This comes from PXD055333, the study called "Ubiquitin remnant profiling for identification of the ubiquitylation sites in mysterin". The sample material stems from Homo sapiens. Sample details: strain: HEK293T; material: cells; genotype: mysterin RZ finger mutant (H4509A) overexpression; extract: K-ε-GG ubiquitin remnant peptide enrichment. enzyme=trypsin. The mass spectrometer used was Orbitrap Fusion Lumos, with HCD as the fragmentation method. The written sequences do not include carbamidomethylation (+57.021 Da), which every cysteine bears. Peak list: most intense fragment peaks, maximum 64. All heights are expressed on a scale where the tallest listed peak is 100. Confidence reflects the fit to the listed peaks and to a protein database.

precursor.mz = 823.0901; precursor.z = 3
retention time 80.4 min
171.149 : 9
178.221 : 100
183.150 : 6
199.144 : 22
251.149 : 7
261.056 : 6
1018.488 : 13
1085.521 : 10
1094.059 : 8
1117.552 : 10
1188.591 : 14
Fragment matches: 1018.488 -> y7+ | 1117.552 -> y8+ | 1188.591 -> y9+ | 1085.521 -> y17++ | 199.144 -> b2+ | 171.149 -> a2+
Potential peptides:
1. VVVPIYCTSFLAVEEDK[+114.0429]QQK	0.85
Formula: C110H175N27O35S
Monoisotopic mass: 2466.2465 Da
Explained intensity: 38%
From protein: Calcium homeostasis endoplasmic reticulum protein (CHERP, Q8IWX8)
Position in protein: 240-259
Measured neutral mass: 2466.248 Da
Stretches of unproven order: P4-L11, E14-K20